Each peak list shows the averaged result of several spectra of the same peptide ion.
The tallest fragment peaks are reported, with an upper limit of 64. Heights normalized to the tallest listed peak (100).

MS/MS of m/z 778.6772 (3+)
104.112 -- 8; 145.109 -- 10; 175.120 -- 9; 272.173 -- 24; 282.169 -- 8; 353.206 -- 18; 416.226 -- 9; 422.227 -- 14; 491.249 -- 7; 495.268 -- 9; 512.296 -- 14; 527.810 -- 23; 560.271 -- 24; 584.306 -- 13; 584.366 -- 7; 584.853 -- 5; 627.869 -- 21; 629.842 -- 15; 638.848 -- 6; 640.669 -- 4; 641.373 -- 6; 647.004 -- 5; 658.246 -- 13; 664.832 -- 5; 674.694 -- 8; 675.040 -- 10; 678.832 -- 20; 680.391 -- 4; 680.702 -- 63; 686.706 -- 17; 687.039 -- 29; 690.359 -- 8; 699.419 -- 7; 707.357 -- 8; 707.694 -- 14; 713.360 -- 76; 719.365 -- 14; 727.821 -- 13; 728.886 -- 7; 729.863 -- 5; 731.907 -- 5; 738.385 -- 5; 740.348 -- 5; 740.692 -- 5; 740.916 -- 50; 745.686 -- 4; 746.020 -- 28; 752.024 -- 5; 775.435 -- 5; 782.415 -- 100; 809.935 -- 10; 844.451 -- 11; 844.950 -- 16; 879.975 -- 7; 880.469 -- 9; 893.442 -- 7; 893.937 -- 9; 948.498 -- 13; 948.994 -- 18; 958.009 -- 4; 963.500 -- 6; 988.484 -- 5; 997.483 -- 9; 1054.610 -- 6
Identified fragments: cleaved tag at 145.109 | y1 at 175.120 | b1 at 282.169 | b2 at 353.206 | y4 at 416.226 | b3-H3PO4 at 422.227 | y9(2+) at 527.810 | y11(2+) at 627.869 | int. PESLK[iTRAQ4plex] at 699.419 | b10-H3PO4(2+) at 727.821 | y13-H2O(2+) at 731.907 | y13(2+) at 740.916 | p-H3PO4(3+) at 746.020 | y8 at 782.415 | y9 at 1054.610
Candidates, best first:
#1 [iTRAQ4plex]-HAS[Phospho]S[Phospho]S[Phospho]PESLK[iTRAQ4plex]PTPAPGSR (good)
Mods: an iTRAQ 4-plex tag on the N-terminus, phosphorylation on S3, phosphorylation on S4, phosphorylation on S5 and an iTRAQ 4-plex tag on K10 | Formula: C84[13C]6H151N26[15N]2O38P3 | Calculated monoisotopic mass: 2333.0099 Da | Matched intensity: 35% | Bond coverage: 8 of 17 | Stretches of unproven order: P6-E7, S8-L9, P11-A14, P15-S17

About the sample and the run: The biological material was derived from Mus musculus. The experiment used HCD for fragmentation.